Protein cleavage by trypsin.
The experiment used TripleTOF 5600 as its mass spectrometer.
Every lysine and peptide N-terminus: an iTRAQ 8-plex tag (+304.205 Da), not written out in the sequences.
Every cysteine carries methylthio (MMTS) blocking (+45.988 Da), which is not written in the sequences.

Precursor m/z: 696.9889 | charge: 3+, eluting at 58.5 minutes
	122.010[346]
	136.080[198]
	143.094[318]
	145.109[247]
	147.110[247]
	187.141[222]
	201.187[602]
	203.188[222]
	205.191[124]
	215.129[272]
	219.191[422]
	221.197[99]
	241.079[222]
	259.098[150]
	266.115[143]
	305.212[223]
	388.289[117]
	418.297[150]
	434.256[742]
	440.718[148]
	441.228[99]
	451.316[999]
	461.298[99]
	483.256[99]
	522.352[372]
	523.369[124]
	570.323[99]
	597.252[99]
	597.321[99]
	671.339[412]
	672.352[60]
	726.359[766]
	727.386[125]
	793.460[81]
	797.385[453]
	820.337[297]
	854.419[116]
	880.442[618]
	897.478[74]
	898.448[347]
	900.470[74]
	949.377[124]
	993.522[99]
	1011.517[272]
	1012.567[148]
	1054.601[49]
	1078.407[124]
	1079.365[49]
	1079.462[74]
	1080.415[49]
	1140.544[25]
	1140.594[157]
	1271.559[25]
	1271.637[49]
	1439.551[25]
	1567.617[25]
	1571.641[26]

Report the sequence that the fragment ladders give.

Precursor (3+) at m/z 696.9889: neutral mass 2087.945 Da.

Beginning at water plus a proton (19.018), read the y ions from the C-terminus:
y1 451.316: +432.298 = K(+304.21)
y2 522.352: +71.036 = A
y3 671.339: +148.987 = C(+45.99)
y4 820.337: +148.998 = C(+45.99)
y5 949.377: +129.040 = E
The last y ion falls 1139.58 short of MH+, which corresponds to a gap (residues unknown)

Series: b; read from: N-terminus; start: a proton (1.007):
b1 434.256: +433.249 = E with the terminal +304.21
b2 597.321: +163.065 = Y
b3 726.359: +129.038 = E
b4 797.385: +71.026 = A
b5 898.448: +101.063 = T
b6 1011.517: +113.069 = L/I

Between the cleavages of b 1011.517 and y 949.377, by the precursor mass: 129.07 = E

The spectrum matches EYEATLEECCAK, whose calculated mass is 2087.950 Da. Telling L from I takes more than these masses.

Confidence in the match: 99%
Ions assigned:
305.21 → intact tag
434.26 → b1
451.32 → y1
522.35 → y2
597.32 → b2
671.34 → y3
726.36 → b3
797.39 → b4
820.34 → y4
880.44 → b5-H2O
898.45 → b5
949.38 → y5
993.52 → b6-H2O
1011.52 → b6
1140.59 → b7
1567.62 → b10